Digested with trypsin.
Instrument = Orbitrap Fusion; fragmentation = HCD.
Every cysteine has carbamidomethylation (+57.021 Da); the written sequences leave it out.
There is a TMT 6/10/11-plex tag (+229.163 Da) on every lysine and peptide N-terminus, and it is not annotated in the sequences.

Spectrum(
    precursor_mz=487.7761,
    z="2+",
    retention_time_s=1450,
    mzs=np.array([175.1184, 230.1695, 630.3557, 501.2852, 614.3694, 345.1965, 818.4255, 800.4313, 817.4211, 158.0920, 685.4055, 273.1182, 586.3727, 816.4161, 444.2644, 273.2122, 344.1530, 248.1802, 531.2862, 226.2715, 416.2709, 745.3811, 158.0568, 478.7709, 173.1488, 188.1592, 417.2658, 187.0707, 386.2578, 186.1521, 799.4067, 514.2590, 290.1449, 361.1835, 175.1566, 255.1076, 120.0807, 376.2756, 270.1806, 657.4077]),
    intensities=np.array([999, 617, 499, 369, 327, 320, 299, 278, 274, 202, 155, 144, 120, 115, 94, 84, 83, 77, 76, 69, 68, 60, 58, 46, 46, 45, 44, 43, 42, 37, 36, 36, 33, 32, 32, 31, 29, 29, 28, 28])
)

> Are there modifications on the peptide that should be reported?
No.

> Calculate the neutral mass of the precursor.
973.538 Da, obtained as 2 × (m/z − 1.00728).

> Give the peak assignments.
175.1184 y1 | 290.1449 y2 | 361.1835 y3 | 531.2862 y5 | 630.3557 y6 | 345.1965 b1 | 444.2644 b2 | 501.2852 b3 | 614.3694 b4 | 685.4055 b5 | 800.4313 b6 | 158.0920 y1-NH3 | 273.1182 y2-NH3 | 344.1530 y3-NH3 | 514.2590 y5-NH3 | 416.2709 a2 | 586.3727 a4 | 657.4077 a5 | 478.7709 p-H2O^2+ | 187.0707 internal AD | 270.1806 internal VGL | 230.1695 whole tag

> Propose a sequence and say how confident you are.
DVGLADR
Probability correct: 0.99
Runners-up: none found

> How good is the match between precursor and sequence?
A theoretical m/z of 487.7771 puts the error at -1.9 ppm.

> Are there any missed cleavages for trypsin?
No site was missed.